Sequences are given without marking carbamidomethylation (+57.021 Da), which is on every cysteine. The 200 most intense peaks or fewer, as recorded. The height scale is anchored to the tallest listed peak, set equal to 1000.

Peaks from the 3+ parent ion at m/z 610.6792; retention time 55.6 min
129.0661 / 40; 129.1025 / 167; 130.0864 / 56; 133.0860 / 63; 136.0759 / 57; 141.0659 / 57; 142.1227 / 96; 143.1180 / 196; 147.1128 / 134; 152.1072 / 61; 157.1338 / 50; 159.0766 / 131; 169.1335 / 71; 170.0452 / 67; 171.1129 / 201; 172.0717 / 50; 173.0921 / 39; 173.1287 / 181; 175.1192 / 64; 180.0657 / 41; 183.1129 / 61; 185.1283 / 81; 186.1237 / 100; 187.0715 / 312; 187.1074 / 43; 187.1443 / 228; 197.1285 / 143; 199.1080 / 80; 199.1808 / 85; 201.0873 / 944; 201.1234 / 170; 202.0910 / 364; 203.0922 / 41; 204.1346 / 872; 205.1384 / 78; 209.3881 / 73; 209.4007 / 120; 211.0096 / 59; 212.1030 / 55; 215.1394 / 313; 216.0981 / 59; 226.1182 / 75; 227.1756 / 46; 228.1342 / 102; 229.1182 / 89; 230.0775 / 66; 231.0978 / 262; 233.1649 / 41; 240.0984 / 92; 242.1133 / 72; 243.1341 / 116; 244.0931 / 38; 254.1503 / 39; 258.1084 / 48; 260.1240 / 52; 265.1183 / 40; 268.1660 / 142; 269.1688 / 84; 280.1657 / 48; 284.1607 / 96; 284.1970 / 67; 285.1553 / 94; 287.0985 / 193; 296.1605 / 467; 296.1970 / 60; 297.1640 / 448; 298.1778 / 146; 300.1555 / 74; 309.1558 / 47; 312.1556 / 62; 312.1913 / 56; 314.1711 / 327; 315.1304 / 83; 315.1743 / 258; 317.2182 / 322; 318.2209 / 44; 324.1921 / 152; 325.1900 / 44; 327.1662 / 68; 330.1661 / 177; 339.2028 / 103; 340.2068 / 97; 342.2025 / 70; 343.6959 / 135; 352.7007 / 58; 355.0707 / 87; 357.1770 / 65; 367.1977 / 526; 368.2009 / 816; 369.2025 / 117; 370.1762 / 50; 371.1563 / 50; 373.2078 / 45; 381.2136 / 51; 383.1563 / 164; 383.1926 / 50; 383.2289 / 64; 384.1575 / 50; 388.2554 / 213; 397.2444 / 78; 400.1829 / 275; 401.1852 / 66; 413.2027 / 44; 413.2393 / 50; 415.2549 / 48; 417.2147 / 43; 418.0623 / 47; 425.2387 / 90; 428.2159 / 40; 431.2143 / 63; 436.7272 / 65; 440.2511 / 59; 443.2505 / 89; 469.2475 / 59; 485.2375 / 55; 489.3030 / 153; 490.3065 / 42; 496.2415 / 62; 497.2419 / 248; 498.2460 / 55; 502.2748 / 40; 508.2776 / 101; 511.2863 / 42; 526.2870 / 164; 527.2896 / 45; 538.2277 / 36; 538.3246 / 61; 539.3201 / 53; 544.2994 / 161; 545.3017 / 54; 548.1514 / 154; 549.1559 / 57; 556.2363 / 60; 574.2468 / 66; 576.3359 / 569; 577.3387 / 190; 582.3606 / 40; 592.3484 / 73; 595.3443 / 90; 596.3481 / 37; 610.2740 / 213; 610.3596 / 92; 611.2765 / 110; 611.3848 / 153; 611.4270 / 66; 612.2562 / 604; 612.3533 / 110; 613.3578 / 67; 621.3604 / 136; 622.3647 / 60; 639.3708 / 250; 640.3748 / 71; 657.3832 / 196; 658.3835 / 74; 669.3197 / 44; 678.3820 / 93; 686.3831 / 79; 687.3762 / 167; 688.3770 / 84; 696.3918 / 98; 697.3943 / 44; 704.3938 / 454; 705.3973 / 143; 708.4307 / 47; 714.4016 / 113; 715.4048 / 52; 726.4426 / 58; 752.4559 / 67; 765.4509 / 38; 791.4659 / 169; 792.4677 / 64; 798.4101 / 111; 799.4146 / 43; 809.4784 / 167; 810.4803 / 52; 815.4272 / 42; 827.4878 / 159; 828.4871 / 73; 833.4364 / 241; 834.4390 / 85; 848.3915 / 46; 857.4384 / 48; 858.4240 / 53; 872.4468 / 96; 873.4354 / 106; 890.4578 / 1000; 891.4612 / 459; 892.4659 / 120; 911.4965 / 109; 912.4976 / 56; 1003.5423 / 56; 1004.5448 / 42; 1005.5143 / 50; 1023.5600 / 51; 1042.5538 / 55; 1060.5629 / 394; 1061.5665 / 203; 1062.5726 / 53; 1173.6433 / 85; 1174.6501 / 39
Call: LTTVELLGLGEQSTAIGK (0.99)
Monoisotopic mass: 1829.0146 Da; Precursor error: +0.6 ppm; Explained intensity: 50%; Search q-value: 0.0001; Protein match: Probable cytosol aminopeptidase (pepA, P73971); Stretches of unproven order: L1-T2, T3-V4
Fragment assignments: 147.1128 is y1, 204.1346 is y2, 317.2182 is y3, 388.2554 is y4, 489.3030 is y5, 576.3359 is y6, 704.3938 is y7, 352.7007 is y7^2+, 833.4364 is y8, 890.4578 is y9, 1003.5423 is y10, 502.2748 is y10^2+, 1060.5629 is y11, 1173.6433 is y12, 215.1394 is b2, 415.2549 is b4, 544.2994 is b5, 657.3832 is b6, 827.4878 is b8, 129.1025 is y1-H2O, 130.0864 is y1-NH3, 186.1237 is y2-H2O, 187.1074 is y2-NH3, 686.3831 is y7-H2O, 343.6959 is y7-H2O^2+, 815.4272 is y8-H2O, 872.4468 is y9-H2O, 873.4354 is y9-NH3, 436.7272 is y9-H2O^2+, 1042.5538 is y11-H2O, 197.1285 is b2-H2O, 298.1778 is b3-H2O, 397.2444 is b4-H2O, 526.2870 is b5-H2O, 639.3708 is b6-H2O, 752.4559 is b7-H2O, 809.4784 is b8-H2O, 187.1443 is a2, 143.1180 is internal-LG-CO, 157.1338 is internal-AI-CO, 159.0766 is internal-GE-CO, 171.1129 is internal-LG, 173.0921 is internal-TA, 173.1287 is internal-TV-CO, 183.1129 is internal-TV-H2O, 185.1283 is internal-AI, 187.0715 is internal-GE, 199.1808 is internal-LL-CO, 201.1234 is internal-TV, 216.0981 is internal-QS, 227.1756 is internal-LL, 228.1342 is internal-GLG, 229.1182 is internal-VE, 240.0984 is internal-EQ-H2O, 242.1133 is internal-STA-H2O, 243.1341 is internal-EL, 258.1084 is internal-EQ, 260.1240 is internal-STA, 284.1970 is internal-LLG, 300.1555 is internal-LGE, 312.1556 is internal-TVE-H2O, 315.1304 is internal-GEQ, 324.1921 is internal-VEL-H2O, 330.1661 is internal-TVE, 342.2025 is internal-VEL, 357.1770 is internal-GLGE, 373.2078 is internal-STAI, 413.2393 is internal-ELLG, 428.2159 is internal-LGEQ, 431.2143 is internal-TTVE, 443.2505 is internal-TVEL, 205.1384 is y2 iso1, 318.2209 is y3 iso1, 490.3065 is y5 iso1, 527.2896 is b5-H2O iso1, 545.3017 is b5 iso1, 577.3387 is y6 iso1, 640.3748 is b6-H2O iso1, 658.3835 is b6 iso1, 705.3973 is y7 iso1, 810.4803 is b8-H2O iso1, 828.4871 is b8 iso1, 834.4390 is y8 iso1, 891.4612 is y9 iso1, 892.4659 is y9 iso2, 1004.5448 is y10 iso1, 1061.5665 is y11 iso1, 1062.5726 is y11 iso2, 1174.6501 is y12 iso1

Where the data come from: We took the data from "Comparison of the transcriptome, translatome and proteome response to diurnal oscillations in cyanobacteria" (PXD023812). The analysed material came from Synechocystis sp. PCC 6803 substr. GT-I. Sample conditions: strain: PCC 6803 substrain GT-I; material: cells; medium: BG-11; setting: turbidostat photobioreactor, artificial day-night light regime, 7% CO2. Digestion protease: trypsin. Recorded with HCD fragmentation (instrument: Q Exactive HF).